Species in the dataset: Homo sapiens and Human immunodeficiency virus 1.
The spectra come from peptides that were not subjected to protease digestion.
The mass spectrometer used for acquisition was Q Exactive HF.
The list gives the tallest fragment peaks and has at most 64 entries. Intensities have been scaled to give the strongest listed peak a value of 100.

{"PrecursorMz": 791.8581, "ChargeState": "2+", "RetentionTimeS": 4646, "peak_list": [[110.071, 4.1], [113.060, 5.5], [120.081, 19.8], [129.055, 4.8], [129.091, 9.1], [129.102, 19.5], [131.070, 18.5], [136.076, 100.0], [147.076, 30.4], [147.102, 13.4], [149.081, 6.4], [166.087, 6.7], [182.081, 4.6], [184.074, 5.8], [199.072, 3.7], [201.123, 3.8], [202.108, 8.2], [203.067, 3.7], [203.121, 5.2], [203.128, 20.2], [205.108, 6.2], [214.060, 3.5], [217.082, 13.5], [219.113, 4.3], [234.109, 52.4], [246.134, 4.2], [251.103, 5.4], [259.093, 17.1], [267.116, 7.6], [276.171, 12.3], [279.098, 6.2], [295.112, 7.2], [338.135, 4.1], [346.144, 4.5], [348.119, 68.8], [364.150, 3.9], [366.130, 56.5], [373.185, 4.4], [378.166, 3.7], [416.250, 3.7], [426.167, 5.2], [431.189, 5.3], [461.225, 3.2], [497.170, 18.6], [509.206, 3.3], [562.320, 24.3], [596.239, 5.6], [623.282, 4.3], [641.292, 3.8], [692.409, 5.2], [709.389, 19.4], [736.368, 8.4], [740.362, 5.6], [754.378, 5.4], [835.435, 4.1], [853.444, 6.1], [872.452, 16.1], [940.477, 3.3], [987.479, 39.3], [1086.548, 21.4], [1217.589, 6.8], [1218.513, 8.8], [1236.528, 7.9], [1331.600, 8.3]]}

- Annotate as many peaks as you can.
  136.076: imm. Y
348.119: b3-18
366.130: b3
234.109: y2
987.479: y8
147.076: y1
562.320: y5
1086.548: y9
120.081: imm. F
709.389: y6
497.170: b4
872.452: y7
217.082: y2-17
276.171: internal FK
1218.513: b10-18
1331.600: b11-18
1236.528: b10
267.116: internal YM-28
295.112: internal YM
1217.589: y10
279.098: internal DY
596.239: b5
251.103: internal SY
426.167: internal DYF
346.144: internal MVD
338.135: a3
201.123: internal SI
378.166: internal VDY
416.250: internal KSIS
203.067: b2
509.206: internal YMVD

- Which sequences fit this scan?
  DSYMVDYFKSISQ
Estimated confidence: confident
Other candidates: -

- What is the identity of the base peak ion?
  m/z 136.076 is labelled imm. Y, which refers to the immonium ion of tyrosine.